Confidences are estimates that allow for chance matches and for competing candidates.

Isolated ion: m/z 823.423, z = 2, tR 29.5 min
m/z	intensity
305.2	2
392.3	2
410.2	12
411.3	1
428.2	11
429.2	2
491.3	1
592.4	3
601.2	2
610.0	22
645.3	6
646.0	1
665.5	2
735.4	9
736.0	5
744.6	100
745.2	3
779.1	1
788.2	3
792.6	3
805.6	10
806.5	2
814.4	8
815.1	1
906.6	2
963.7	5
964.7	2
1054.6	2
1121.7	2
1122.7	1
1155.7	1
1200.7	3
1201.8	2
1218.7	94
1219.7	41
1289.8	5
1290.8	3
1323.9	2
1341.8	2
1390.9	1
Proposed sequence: ASPTAPGTGNSITSVTGK
Match probability: 0.99
Formula: C68H116N20O27 | Intensity explained: 90% | Bonds covered: 10 of 17 | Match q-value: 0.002 | Termini: one end was not made by the enzyme
Peaks accounted for: b5-18 (410.2), b5-18 isotope (411.3), b5 (428.2), b5 isotope (429.2), y6 (592.4), y13^2+ (610.0), y14^2+ (645.3), y16-18^2+ (735.4), y16^2+ (744.6), y17^2+ (788.2), y8 (792.6), prec-18^2+ (814.4), y10 (963.7), y10 isotope (964.7), b12 (1054.6), y12 (1121.7), y12 isotope (1122.7), b13 (1155.7), y13-18 (1200.7), y13 (1218.7), y13 isotope (1219.7), y14 (1289.8), y14 isotope (1290.8), b15 (1341.8)

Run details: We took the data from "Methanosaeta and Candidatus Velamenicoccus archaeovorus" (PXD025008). Sample conditions: run type: fraction series; organism: Methanosaeta and Candidatus Velamenicoccus archaeovorus (enrichment culture); material: cells; medium: methanogenic medium with limonene as carbon source; fraction: gel slice 10. The digest was prepared with trypsin. Peptides were fragmented with CID and the spectra were recorded on LTQ Orbitrap Velos. Fragments were measured at unit resolution, so match them within 0.5 m/z.